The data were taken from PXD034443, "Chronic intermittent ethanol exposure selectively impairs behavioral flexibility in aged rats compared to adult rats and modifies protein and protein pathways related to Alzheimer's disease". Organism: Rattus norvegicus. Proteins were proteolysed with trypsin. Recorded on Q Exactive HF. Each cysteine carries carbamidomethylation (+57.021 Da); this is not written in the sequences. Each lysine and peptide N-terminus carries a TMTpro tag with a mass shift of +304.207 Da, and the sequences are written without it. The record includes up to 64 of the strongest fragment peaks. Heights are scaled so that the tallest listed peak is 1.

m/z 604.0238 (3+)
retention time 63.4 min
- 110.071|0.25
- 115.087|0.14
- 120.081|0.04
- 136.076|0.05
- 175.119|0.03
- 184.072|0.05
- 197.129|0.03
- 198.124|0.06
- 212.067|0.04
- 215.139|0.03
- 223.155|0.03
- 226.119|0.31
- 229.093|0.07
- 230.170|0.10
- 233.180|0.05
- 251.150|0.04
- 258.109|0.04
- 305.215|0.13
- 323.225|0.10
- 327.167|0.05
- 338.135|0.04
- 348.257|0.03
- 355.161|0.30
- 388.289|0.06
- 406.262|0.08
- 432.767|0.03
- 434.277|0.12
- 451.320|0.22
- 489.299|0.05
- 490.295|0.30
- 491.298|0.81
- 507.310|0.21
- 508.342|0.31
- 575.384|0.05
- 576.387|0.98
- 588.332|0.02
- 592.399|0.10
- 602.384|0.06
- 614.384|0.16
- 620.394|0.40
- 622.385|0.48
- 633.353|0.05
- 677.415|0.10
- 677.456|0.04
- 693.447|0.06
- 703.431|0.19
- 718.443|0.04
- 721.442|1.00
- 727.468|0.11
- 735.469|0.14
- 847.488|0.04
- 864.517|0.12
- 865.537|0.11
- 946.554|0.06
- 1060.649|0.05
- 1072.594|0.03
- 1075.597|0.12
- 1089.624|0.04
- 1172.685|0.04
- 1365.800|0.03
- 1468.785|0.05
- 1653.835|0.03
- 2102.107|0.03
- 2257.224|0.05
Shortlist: {"TTITPQEINGK": 0.99}
Modifications: only the fixed ones | Chemical formula: C67[13C]14H138N16[15N]4O25 | Monoisotopic mass: 1809.0493 Da | Precursor mass error: +0.1 ppm | Matched intensity: 52% | Bond coverage: 9 of 10 | Protein match: Alpha-actinin-1 (Actn1, Q9Z1P2) | Location: 593-603 | Observed mass: 1809.050 Da | Cleavage: one end was not made by the enzyme | Stretches of unproven order: P5-Q6
Assigned peaks:
721.44 → b4
622.39 → y3
620.39 → b3
226.12 → int(PQ)
508.34 → y2
355.16 → int(PQE)
451.32 → y1
507.31 → b2
703.43 → b4-H2O
735.47 → y4
305.22 → whole tag
864.52 → y5
1075.60 → b7
592.40 → a3
406.26 → b1
693.45 → a4
198.12 → int(PQ-CO)
946.55 → b6
602.38 → b3-H2O
327.17 → int(TPQ)
489.30 → b2-H2O
718.44 → y4-NH3
258.11 → int(QE)
1089.62 → y7
847.49 → y5-NH3
197.13 → int(TI-H2O)
1072.59 → y7-NH3
215.14 → int(TI)